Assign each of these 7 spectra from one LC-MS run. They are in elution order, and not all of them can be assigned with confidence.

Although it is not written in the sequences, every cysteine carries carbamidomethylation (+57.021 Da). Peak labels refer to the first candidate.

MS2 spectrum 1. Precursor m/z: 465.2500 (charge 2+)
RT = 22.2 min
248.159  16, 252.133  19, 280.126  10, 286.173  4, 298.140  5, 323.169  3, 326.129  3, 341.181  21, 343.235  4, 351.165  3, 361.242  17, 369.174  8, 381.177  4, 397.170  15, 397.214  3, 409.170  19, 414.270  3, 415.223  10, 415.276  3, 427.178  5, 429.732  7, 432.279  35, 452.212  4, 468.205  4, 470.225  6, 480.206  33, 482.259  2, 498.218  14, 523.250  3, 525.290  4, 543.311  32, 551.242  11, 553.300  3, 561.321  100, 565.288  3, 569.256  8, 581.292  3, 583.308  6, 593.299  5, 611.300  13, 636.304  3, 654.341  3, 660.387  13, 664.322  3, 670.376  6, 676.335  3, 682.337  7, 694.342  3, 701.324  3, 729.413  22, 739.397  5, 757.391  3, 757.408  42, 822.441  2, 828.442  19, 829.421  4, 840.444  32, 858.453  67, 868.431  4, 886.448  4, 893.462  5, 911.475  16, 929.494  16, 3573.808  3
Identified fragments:
561.321	y(5)
858.453	y(8)
432.279	y(4)
480.206	b(5)-H2O
543.311	y(5)-H2O
840.444	y(8)-H2O
729.413	y(7)
341.181	a(4)
361.242	y(3)
929.494	precursor
248.159	y(2)
498.218	b(5)
660.387	y(6)
551.242	b(6)-H2O
280.126	internal ES(-h2o)V-H2O
369.174	b(4)
569.256	b(6)
682.337	b(7)
429.732	y(8)^2
470.225	a(5)
427.178	internal ES(-h2o)VE
298.140	internal ES(-h2o)V
286.173	internal ALT
343.235	y(3)-H2O
654.341	a(7)
664.322	b(7)-H2O
351.165	b(4)-H2O
414.270	y(4)-H2O
Leading candidate: AES(-h2o)VEALTK, probability 0.85
Modified residues: dehydration on S3; Organism: Caulobacter vibrioides; Neutral mass: 928.485 Da; Order not fixed by the main ion series: T8-K9

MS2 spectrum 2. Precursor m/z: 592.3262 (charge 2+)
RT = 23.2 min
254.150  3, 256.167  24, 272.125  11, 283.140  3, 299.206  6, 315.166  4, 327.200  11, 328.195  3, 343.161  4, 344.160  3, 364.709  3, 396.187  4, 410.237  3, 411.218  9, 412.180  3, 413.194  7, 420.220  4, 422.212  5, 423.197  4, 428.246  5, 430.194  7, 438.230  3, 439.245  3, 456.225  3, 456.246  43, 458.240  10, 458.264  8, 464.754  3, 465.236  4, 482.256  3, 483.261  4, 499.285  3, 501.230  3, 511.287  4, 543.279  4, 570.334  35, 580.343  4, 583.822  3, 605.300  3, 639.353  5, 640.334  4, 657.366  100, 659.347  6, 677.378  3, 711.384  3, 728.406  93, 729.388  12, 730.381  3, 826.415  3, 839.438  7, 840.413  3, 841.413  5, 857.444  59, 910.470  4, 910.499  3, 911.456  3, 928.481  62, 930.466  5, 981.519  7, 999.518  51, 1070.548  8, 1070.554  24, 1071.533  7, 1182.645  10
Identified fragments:
657.366	y(6)
728.406	y(7)
928.481	y(9)
857.444	y(8)
999.518	y(10)
456.246	b(5)
570.334	y(5)
256.167	b(3)
1070.554	y(11)
272.125	internal AAE
327.200	b(4)
839.438	y(8)-H2O
981.519	y(10)-H2O
299.206	a(4)
428.246	a(5)
639.353	y(6)-H2O
910.470	y(9)-H2O
343.161	internal AAAE
640.334	y(6)-NH3
420.220	y(8)-H2O^2
911.456	y(9)-NH3
583.822	precursor-NH3^2
711.384	y(7)-NH3
456.225	y(9)-NH3^2
364.709	y(7)^2
840.413	y(8)-NH3
464.754	y(9)^2
438.230	b(5)-H2O
283.140	internal QT(-h2o)A
439.245	y(4)-H2O
Leading candidate: LAAAEASIQT(-h2o)AR, probability 0.80
Neutral mass: 1182.638 Da

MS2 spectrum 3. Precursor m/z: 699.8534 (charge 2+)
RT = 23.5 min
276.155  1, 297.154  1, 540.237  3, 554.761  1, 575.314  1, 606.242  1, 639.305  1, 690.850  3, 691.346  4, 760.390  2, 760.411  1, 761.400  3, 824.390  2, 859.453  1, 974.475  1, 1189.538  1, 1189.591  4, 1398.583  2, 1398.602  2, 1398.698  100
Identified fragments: no ion series assigned
Leading candidate: not identified
Neutral mass: 1397.692 Da

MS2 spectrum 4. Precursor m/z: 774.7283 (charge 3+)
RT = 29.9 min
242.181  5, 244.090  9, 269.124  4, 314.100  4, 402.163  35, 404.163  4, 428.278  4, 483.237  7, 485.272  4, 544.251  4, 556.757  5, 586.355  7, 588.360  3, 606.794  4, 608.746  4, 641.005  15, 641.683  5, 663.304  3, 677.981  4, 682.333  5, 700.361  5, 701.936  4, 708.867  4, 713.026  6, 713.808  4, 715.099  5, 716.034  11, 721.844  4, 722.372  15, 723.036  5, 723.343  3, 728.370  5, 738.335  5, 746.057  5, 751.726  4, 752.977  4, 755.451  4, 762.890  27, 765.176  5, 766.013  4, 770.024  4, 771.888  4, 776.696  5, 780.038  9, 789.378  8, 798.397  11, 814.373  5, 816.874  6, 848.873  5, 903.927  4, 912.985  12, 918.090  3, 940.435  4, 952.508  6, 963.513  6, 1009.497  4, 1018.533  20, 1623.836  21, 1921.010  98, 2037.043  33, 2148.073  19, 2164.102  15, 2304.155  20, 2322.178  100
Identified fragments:
2322.178	precursor
1921.010	y(18)
402.163	b(4)
762.890	y(14)^2
1623.836	y(15)
1018.533	y(19)^2
2164.102	y(20)
798.397	b(8)
586.355	y(5)
952.508	y(18)-NH3^2
269.124	b(3)-H2O
606.794	y(11)^2
Leading candidate: ASQDPSLVGVRPNGQDDTPQLK, probability 0.90
Modified residues: none; Organism: Caulobacter vibrioides; Neutral mass: 2321.163 Da; Order not fixed by the main ion series: A1-S2, P5-L7, G9-R11, P12-D17, T18-K22

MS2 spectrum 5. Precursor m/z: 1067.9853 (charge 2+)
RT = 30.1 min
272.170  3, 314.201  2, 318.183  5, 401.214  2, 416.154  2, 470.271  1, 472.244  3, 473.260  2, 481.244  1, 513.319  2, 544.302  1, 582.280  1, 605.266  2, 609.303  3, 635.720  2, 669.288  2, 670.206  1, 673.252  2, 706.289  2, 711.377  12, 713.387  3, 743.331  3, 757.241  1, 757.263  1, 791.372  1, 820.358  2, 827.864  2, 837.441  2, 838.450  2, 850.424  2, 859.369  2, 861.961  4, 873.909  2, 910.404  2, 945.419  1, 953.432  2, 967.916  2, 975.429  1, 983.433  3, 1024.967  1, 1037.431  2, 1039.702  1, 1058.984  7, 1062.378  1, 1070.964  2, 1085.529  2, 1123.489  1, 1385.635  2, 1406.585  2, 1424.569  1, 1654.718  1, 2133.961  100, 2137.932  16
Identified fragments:
711.377	y(7)
1058.984	precursor-H2O^2
318.183	b(3)
472.244	y(4)
272.170	y(2)
609.303	b(5)
827.864	y(16)^2
1085.529	y(11)
401.214	y(3)
1406.585	b(13)-H2O
1424.569	b(13)
481.244	b(4)
1654.718	y(16)
Leading candidate: AVFYQDDT(-h2o)QTSDAPAAAEPR, probability 0.20 / AVFYQD(-h2o)DTQTSDAPAAAEPR, probability 0.10 / AVFYQDD(-h2o)TQTSDAPAAAEPR, probability 0.10
Localization is not certain.
Neutral mass: 2133.956 Da

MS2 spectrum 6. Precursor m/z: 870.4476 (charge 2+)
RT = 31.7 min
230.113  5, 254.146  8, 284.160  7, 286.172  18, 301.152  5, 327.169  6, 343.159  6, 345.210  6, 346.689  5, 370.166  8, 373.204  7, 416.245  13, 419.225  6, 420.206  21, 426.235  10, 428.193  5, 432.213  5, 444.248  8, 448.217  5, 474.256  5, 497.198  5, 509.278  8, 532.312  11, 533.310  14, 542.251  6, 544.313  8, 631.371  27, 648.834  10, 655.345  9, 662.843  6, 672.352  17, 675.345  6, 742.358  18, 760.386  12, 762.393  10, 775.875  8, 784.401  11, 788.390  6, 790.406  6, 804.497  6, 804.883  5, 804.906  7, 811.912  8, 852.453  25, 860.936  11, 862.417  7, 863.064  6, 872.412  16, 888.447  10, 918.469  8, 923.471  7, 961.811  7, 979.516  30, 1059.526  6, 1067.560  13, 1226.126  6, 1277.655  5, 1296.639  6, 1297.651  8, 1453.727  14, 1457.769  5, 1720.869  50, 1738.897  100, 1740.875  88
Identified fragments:
1738.897	precursor
979.516	y(10)
631.371	y(6)
286.172	b(3)
1453.727	y(15)
533.310	y(5) M+1
760.386	b(8)
860.936	precursor-H2O^2
532.312	y(5)
426.235	b(5)-H2O
888.447	b(10)
655.345	b(7)-H2O
444.248	b(5)
373.204	b(4)
675.345	y(14)-NH3^2
419.225	y(4)
301.152	internal ATQ
1277.655	y(13)-H2O
Leading candidate: TALSATQSGAGYVLNGTK via the M+1 peak, probability 0.30 / TALSATQSGAGYVLN(deam)GTK, probability 0.20
Neutral mass: 1738.881 Da (M+1 peak)

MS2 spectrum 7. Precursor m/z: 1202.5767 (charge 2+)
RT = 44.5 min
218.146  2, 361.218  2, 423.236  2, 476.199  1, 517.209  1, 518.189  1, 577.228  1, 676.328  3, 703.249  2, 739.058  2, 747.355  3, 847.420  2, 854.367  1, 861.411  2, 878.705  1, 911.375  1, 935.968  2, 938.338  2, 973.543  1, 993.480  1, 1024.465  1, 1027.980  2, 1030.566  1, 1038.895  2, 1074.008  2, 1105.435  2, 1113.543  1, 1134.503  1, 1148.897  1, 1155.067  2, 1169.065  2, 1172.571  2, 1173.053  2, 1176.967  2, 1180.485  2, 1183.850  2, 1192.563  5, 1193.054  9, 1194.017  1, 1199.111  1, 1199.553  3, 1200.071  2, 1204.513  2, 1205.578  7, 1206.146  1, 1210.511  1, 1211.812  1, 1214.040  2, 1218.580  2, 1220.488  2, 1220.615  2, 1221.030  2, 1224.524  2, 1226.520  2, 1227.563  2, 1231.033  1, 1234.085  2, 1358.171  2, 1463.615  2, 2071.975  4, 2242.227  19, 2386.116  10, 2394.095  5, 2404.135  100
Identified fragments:
2404.135	precursor
2071.975	y(20)
747.355	y(7)
676.328	y(6)
1226.520	b(12)-H2O
861.411	y(8)
361.218	y(3)
1027.980	y(20)-NH3^2
518.189	b(5)-NH3
1024.465	b(10)
854.367	b(8)
517.209	b(5)-H2O
911.375	b(9)
Leading candidate: GFQSN(deam)AFTGLGYSLVNAGEESVR, probability 0.75 / GFQ(deam)SNAFTGLGYSLVNAGEESVR, probability 0.10
Localization is not certain.
Organism: Caulobacter vibrioides; Neutral mass: 2403.139 Da

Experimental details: Sampled organism(s): Caulobacter vibrioides NA1000. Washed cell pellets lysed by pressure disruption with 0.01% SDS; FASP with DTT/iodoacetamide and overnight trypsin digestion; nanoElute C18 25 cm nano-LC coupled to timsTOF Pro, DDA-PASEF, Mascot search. Experimental condition: strain: NA1000; material: whole cells. Digest: trypsin. Spectra were acquired on timsTOF Pro.